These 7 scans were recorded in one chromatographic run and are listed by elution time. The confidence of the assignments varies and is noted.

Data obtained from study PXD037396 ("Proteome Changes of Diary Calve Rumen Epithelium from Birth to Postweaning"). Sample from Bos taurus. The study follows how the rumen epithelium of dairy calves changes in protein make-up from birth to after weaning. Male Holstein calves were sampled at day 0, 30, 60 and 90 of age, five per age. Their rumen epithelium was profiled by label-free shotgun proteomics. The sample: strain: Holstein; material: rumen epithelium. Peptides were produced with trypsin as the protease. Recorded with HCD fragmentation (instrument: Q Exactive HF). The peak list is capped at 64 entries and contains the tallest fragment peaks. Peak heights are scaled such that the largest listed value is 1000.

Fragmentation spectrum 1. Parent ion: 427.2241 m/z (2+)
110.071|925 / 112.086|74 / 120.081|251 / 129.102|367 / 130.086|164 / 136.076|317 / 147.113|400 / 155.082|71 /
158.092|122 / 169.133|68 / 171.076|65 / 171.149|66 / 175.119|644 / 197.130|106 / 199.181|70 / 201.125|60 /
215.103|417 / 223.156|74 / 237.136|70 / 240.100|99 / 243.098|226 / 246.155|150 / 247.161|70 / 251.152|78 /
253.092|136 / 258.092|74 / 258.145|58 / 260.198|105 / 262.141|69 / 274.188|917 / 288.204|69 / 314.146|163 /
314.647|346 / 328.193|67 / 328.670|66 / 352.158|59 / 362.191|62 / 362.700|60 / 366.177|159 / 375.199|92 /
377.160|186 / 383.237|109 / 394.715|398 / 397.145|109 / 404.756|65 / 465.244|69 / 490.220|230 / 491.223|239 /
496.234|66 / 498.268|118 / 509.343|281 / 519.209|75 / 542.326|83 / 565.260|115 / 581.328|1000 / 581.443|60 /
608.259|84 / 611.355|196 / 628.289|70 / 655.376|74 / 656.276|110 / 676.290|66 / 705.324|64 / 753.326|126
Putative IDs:
1. [Delta:H(2)C(2)]-SEIDHVK (toss-up)
2. [Delta:H(2)C(2)]-SELDHVK (long shot)
Leucine and isoleucine cannot be told apart here.
Peak identities (first sequence):
110.071|925 [imm. H] / 112.086|74 [?] / 120.081|251 [?] / 129.102|367 [y1-H2O] / 130.086|164 [y1-NH3] / 136.076|317 [?] / 147.113|400 [y1] / 155.082|71 [?] /
158.092|122 [?] / 169.133|68 [?] / 171.076|65 [?] / 171.149|66 [?] / 175.119|644 [?] / 197.130|106 [?] / 199.181|70 [?] / 201.125|60 [?] /
215.103|417 [a2] / 223.156|74 [?] / 237.136|70 [?] / 240.100|99 [?] / 243.098|226 [b2] / 246.155|150 [?] / 247.161|70 [?] / 251.152|78 [?] /
253.092|136 [?] / 258.092|74 [?] / 258.145|58 [?] / 260.198|105 [?] / 262.141|69 [?] / 274.188|917 [?] / 288.204|69 [?] / 314.146|163 [?] /
314.647|346 [?] / 328.193|67 [a3] / 328.670|66 [?] / 352.158|59 [?] / 362.191|62 [y6-NH3^2] / 362.700|60 [?] / 366.177|159 [IDH internal] / 375.199|92 [?] /
377.160|186 [?] / 383.237|109 [y3] / 394.715|398 [?] / 397.145|109 [?] / 404.756|65 [?] / 465.244|69 [IDHV internal] / 490.220|230 [?] / 491.223|239 [?] /
496.234|66 [?] / 498.268|118 [y4] / 509.343|281 [?] / 519.209|75 [?] / 542.326|83 [?] / 565.260|115 [?] / 581.328|1000 [?] / 581.443|60 [?] /
608.259|84 [b5] / 611.355|196 [y5] / 628.289|70 [?] / 655.376|74 [?] / 656.276|110 [?] / 676.290|66 [?] / 705.324|64 [?] / 753.326|126 [?]

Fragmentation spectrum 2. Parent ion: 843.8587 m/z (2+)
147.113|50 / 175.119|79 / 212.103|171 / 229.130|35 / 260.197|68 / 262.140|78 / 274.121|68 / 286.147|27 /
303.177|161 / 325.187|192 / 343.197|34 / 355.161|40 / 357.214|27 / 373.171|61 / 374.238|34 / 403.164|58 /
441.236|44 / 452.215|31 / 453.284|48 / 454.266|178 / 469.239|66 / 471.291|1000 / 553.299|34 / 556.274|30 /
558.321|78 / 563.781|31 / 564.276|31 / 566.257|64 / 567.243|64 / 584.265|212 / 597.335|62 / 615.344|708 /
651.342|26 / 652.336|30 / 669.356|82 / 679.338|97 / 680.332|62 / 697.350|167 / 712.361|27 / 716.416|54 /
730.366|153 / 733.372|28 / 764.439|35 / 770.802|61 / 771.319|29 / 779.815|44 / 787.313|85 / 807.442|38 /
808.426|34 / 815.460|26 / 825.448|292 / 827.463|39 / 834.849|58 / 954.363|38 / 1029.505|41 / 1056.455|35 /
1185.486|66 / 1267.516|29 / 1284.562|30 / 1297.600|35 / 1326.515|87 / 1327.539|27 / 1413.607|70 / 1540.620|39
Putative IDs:
1. LC[Carbamidomethyl]EVEEGDKEDVDK, carrying a sodium ion in place of a proton (+21.982 Da) at an undetermined site (very likely)
Peak identities:
147.113|50 [y1] / 175.119|79 [?] / 212.103|171 [?] / 229.130|35 [?] / 260.197|68 [?] / 262.140|78 [y2] / 274.121|68 [b2] / 286.147|27 [?] /
303.177|161 [?] / 325.187|192 [?] / 343.197|34 [y3-H2O] / 355.161|40 [?] / 357.214|27 [?] / 373.171|61 [?] / 374.238|34 [?] / 403.164|58 [b3] /
441.236|44 [?] / 452.215|31 [?] / 453.284|48 [?] / 454.266|178 [?] / 469.239|66 [?] / 471.291|1000 [?] / 553.299|34 [?] / 556.274|30 [?] /
558.321|78 [?] / 563.781|31 [?] / 564.276|31 [?] / 566.257|64 [?] / 567.243|64 [?] / 584.265|212 [?] / 597.335|62 [?] / 615.344|708 [?] /
651.342|26 [?] / 652.336|30 [?] / 669.356|82 [?] / 679.338|97 [?] / 680.332|62 [?] / 697.350|167 [?] / 712.361|27 [?] / 716.416|54 [?] /
730.366|153 [?] / 733.372|28 [y6] / 764.439|35 [?] / 770.802|61 [b13^2] / 771.319|29 [?] / 779.815|44 [?] / 787.313|85 [y13^2] / 807.442|38 [?] /
808.426|34 [?] / 815.460|26 [?] / 825.448|292 [?] / 827.463|39 [?] / 834.849|58 [parent-H2O^2] / 954.363|38 [b8] / 1029.505|41 [?] / 1056.455|35 [y9] /
1185.486|66 [y10] / 1267.516|29 [y11-NH3] / 1284.562|30 [y11] / 1297.600|35 [?] / 1326.515|87 [b11] / 1327.539|27 [?] / 1413.607|70 [y12] / 1540.620|39 [b13]

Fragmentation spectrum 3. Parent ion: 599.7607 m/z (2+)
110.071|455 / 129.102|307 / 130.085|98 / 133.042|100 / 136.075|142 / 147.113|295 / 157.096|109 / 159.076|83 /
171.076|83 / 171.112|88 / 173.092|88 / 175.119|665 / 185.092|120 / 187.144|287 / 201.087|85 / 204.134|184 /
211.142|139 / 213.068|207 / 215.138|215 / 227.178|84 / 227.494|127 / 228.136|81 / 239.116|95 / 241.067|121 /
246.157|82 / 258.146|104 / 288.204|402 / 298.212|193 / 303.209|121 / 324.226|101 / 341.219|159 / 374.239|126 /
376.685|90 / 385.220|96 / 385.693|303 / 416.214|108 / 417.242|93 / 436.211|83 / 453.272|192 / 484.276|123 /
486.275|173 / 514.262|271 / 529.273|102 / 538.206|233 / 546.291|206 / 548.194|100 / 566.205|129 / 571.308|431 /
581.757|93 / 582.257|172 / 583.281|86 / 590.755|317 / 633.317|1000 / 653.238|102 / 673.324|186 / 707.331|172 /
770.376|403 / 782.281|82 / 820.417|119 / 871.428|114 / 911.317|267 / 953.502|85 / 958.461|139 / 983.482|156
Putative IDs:
1. C[Pyro-carbamidomethyl]PSTHSEELR (likely)
Peak identities:
110.071|455 [imm. H] / 129.102|307 [?] / 130.085|98 [?] / 133.042|100 [?] / 136.075|142 [?] / 147.113|295 [?] / 157.096|109 [PS-CO internal] / 159.076|83 [?] /
171.076|83 [?] / 171.112|88 [?] / 173.092|88 [?] / 175.119|665 [y1] / 185.092|120 [PS internal] / 187.144|287 [?] / 201.087|85 [?] / 204.134|184 [?] /
211.142|139 [?] / 213.068|207 [a2] / 215.138|215 [?] / 227.178|84 [?] / 227.494|127 [?] / 228.136|81 [?] / 239.116|95 [TH internal] / 241.067|121 [b2] /
246.157|82 [?] / 258.146|104 [?] / 288.204|402 [y2] / 298.212|193 [?] / 303.209|121 [?] / 324.226|101 [?] / 341.219|159 [?] / 374.239|126 [?] /
376.685|90 [y6-H2O^2] / 385.220|96 [?] / 385.693|303 [y6^2] / 416.214|108 [?] / 417.242|93 [y3] / 436.211|83 [y7^2] / 453.272|192 [?] / 484.276|123 [?] /
486.275|173 [?] / 514.262|271 [?] / 529.273|102 [?] / 538.206|233 [a5] / 546.291|206 [y4] / 548.194|100 [b5-H2O] / 566.205|129 [b5] / 571.308|431 [?] /
581.757|93 [?] / 582.257|172 [?] / 583.281|86 [?] / 590.755|317 [parent-H2O^2] / 633.317|1000 [y5] / 653.238|102 [b6] / 673.324|186 [?] / 707.331|172 [?] /
770.376|403 [y6] / 782.281|82 [b7] / 820.417|119 [?] / 871.428|114 [y7] / 911.317|267 [b8] / 953.502|85 [?] / 958.461|139 [y8] / 983.482|156 [?]

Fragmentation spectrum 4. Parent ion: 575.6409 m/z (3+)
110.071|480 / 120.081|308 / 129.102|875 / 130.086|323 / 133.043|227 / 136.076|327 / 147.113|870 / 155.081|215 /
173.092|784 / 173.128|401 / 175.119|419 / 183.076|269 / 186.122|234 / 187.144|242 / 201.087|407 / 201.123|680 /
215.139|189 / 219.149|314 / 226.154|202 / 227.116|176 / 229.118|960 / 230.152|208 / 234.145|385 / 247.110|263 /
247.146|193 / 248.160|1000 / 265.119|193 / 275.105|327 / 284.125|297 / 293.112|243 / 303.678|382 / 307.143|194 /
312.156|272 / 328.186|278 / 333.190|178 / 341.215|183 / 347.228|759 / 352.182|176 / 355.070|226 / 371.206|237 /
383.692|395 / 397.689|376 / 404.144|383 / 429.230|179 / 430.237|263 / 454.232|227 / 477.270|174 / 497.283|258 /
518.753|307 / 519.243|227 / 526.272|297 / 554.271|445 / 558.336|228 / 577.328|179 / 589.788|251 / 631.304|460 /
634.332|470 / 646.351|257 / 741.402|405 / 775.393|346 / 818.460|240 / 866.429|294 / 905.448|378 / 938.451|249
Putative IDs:
1. SRPVGHC[Carbamidomethyl]LEAATVLSK (near certain)
Peak identities:
110.071|480 [imm. H] / 120.081|308 [?] / 129.102|875 [y1-H2O] / 130.086|323 [y1-NH3] / 133.043|227 [imm. C(cam)] / 136.076|327 [?] / 147.113|870 [y1] / 155.081|215 [?] /
173.092|784 [?] / 173.128|401 [?] / 175.119|419 [?] / 183.076|269 [?] / 186.122|234 [?] / 187.144|242 [?] / 201.087|407 [?] / 201.123|680 [?] /
215.139|189 [y4-NH3^2] / 219.149|314 [?] / 226.154|202 [?] / 227.116|176 [b2-NH3] / 229.118|960 [?] / 230.152|208 [?] / 234.145|385 [y2] / 247.110|263 [?] /
247.146|193 [?] / 248.160|1000 [?] / 265.119|193 [?] / 275.105|327 [?] / 284.125|297 [?] / 293.112|243 [?] / 303.678|382 [?] / 307.143|194 [?] /
312.156|272 [?] / 328.186|278 [?] / 333.190|178 [?] / 341.215|183 [?] / 347.228|759 [y3] / 352.182|176 [?] / 355.070|226 [?] / 371.206|237 [?] /
383.692|395 [?] / 397.689|376 [b7^2] / 404.144|383 [?] / 429.230|179 [?] / 430.237|263 [?] / 454.232|227 [b8^2] / 477.270|174 [?] / 497.283|258 [b5] /
518.753|307 [b9^2] / 519.243|227 [?] / 526.272|297 [?] / 554.271|445 [b10^2] / 558.336|228 [?] / 577.328|179 [?] / 589.788|251 [b11^2] / 631.304|460 [b12-H2O^2] /
634.332|470 [?] / 646.351|257 [?] / 741.402|405 [?] / 775.393|346 [?] / 818.460|240 [y8] / 866.429|294 [?] / 905.448|378 [?] / 938.451|249 [?]

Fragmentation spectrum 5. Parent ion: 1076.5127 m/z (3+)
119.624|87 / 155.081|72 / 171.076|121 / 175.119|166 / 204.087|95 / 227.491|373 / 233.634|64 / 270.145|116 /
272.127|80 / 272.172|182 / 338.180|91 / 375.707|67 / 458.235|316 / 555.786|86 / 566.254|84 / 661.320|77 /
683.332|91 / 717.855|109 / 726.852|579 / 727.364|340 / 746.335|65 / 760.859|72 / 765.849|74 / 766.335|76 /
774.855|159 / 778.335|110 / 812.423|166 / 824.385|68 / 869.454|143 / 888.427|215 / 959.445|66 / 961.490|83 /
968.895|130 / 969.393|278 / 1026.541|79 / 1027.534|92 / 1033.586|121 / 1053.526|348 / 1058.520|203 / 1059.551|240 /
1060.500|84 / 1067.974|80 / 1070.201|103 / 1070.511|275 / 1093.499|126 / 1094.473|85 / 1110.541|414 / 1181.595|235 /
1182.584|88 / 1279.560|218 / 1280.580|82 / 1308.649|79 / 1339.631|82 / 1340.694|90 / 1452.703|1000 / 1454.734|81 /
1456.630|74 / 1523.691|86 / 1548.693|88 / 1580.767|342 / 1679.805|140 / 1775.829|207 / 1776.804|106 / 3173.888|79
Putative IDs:
1. GPSGPP[Oxidation]GP[Oxidation]DGNKGEP[Oxidation]GVVGAP[Oxidation]GTAGPSGPSGLPGER (long shot)
Peak identities:
119.624|87 [?] / 155.081|72 [b2] / 171.076|121 [P[Oxidation]G internal] / 175.119|166 [y1] / 204.087|95 [?] / 227.491|373 [?] / 233.634|64 [?] / 270.145|116 [P[Oxidation]GV internal] /
272.127|80 [?] / 272.172|182 [?] / 338.180|91 [?] / 375.707|67 [?] / 458.235|316 [y4] / 555.786|86 [y12^2] / 566.254|84 [b7] / 661.320|77 [y15-H2O^2] /
683.332|91 [?] / 717.855|109 [y16-H2O^2] / 726.852|579 [y16^2] / 727.364|340 [?] / 746.335|65 [?] / 760.859|72 [?] / 765.849|74 [b17-H2O^2] / 766.335|76 [b17-NH3^2] /
774.855|159 [b17^2] / 778.335|110 [?] / 812.423|166 [y8] / 824.385|68 [b18^2] / 869.454|143 [y9] / 888.427|215 [b20^2] / 959.445|66 [?] / 961.490|83 [?] /
968.895|130 [?] / 969.393|278 [?] / 1026.541|79 [?] / 1027.534|92 [?] / 1033.586|121 [?] / 1053.526|348 [y11] / 1058.520|203 [?] / 1059.551|240 [?] /
1060.500|84 [?] / 1067.974|80 [?] / 1070.201|103 [?] / 1070.511|275 [parent-H2O^3] / 1093.499|126 [b12] / 1094.473|85 [?] / 1110.541|414 [y12] / 1181.595|235 [y13] /
1182.584|88 [?] / 1279.560|218 [b14] / 1280.580|82 [?] / 1308.649|79 [?] / 1339.631|82 [?] / 1340.694|90 [?] / 1452.703|1000 [y16] / 1454.734|81 [?] /
1456.630|74 [?] / 1523.691|86 [?] / 1548.693|88 [b17] / 1580.767|342 [y18] / 1679.805|140 [y19] / 1775.829|207 [b20] / 1776.804|106 [?] / 3173.888|79 [?]

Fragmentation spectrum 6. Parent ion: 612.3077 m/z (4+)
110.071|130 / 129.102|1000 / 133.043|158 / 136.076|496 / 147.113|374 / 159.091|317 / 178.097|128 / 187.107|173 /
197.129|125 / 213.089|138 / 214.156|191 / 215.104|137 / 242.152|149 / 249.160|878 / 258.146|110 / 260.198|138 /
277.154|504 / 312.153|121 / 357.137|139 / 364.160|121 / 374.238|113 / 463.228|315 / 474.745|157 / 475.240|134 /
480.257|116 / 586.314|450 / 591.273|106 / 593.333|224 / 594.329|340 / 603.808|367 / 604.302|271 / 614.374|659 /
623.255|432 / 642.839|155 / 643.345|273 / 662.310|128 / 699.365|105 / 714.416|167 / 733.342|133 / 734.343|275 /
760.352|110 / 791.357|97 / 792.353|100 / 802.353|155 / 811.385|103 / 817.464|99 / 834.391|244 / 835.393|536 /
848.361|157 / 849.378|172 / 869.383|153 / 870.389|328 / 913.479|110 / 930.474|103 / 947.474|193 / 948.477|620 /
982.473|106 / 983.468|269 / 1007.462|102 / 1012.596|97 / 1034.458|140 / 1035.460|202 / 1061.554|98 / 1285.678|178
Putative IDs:
1. LYGEKEFRNIMDNVMDNVQK selected as M+3 (toss-up)
Peak identities:
110.071|130 [?] / 129.102|1000 [y1-H2O] / 133.043|158 [?] / 136.076|496 [imm. Y] / 147.113|374 [y1] / 159.091|317 [?] / 178.097|128 [?] / 187.107|173 [?] /
197.129|125 [?] / 213.089|138 [?] / 214.156|191 [?] / 215.104|137 [?] / 242.152|149 [?] / 249.160|878 [a2] / 258.146|110 [y2-NH3] / 260.198|138 [?] /
277.154|504 [b2] / 312.153|121 [?] / 357.137|139 [?] / 364.160|121 [?] / 374.238|113 [y3] / 463.228|315 [?] / 474.745|157 [?] / 475.240|134 [?] /
480.257|116 [?] / 586.314|450 [?] / 591.273|106 [?] / 593.333|224 [?] / 594.329|340 [?] / 603.808|367 [?] / 604.302|271 [?] / 614.374|659 [?] /
623.255|432 [?] / 642.839|155 [?] / 643.345|273 [?] / 662.310|128 [?] / 699.365|105 [?] / 714.416|167 [?] / 733.342|133 [?] / 734.343|275 [y6] /
760.352|110 [?] / 791.357|97 [?] / 792.353|100 [?] / 802.353|155 [?] / 811.385|103 [?] / 817.464|99 [?] / 834.391|244 [?] / 835.393|536 [?] /
848.361|157 [?] / 849.378|172 [?] / 869.383|153 [?] / 870.389|328 [?] / 913.479|110 [?] / 930.474|103 [?] / 947.474|193 [y8] / 948.477|620 [y8 iso1] /
982.473|106 [y16-NH3^2] / 983.468|269 [?] / 1007.462|102 [?] / 1012.596|97 [?] / 1034.458|140 [?] / 1035.460|202 [b17^2] / 1061.554|98 [?] / 1285.678|178 [?]

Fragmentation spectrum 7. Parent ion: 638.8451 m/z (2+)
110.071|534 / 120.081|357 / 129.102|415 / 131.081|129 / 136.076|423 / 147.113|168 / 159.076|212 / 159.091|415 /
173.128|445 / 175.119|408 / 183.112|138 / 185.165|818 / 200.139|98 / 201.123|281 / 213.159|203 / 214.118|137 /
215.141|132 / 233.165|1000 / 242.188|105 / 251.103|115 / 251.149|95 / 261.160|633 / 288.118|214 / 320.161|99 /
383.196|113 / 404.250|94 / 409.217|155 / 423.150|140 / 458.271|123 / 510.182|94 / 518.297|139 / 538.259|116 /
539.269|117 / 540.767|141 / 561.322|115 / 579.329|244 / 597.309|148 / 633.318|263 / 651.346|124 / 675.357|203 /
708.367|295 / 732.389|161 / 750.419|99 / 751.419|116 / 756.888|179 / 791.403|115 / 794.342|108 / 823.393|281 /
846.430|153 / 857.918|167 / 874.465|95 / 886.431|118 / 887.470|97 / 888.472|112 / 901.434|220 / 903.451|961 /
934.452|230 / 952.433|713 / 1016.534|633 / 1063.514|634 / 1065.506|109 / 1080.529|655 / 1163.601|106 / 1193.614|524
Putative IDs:
1. IFIGNVN[Deamidated]NSGLK (very likely)
2. IFIGNVNN[Deamidated]SGLK (long shot)
The doubt is over which residue is modified.
Peak identities (first sequence):
110.071|534 [?] / 120.081|357 [imm. F] / 129.102|415 [y1-H2O] / 131.081|129 [?] / 136.076|423 [?] / 147.113|168 [y1] / 159.076|212 [?] / 159.091|415 [?] /
173.128|445 [?] / 175.119|408 [?] / 183.112|138 [?] / 185.165|818 [?] / 200.139|98 [?] / 201.123|281 [?] / 213.159|203 [?] / 214.118|137 [?] /
215.141|132 [?] / 233.165|1000 [a2] / 242.188|105 [?] / 251.103|115 [?] / 251.149|95 [?] / 261.160|633 [b2] / 288.118|214 [?] / 320.161|99 [?] /
383.196|113 [?] / 404.250|94 [y4] / 409.217|155 [?] / 423.150|140 [?] / 458.271|123 [?] / 510.182|94 [?] / 518.297|139 [y5] / 538.259|116 [?] /
539.269|117 [?] / 540.767|141 [?] / 561.322|115 [?] / 579.329|244 [?] / 597.309|148 [?] / 633.318|263 [y6] / 651.346|124 [?] / 675.357|203 [?] /
708.367|295 [?] / 732.389|161 [y7] / 750.419|99 [?] / 751.419|116 [?] / 756.888|179 [?] / 791.403|115 [?] / 794.342|108 [?] / 823.393|281 [?] /
846.430|153 [y8] / 857.918|167 [?] / 874.465|95 [?] / 886.431|118 [y9-NH3] / 887.470|97 [?] / 888.472|112 [?] / 901.434|220 [?] / 903.451|961 [y9] /
934.452|230 [?] / 952.433|713 [?] / 1016.534|633 [y10] / 1063.514|634 [?] / 1065.506|109 [?] / 1080.529|655 [?] / 1163.601|106 [y11] / 1193.614|524 [?]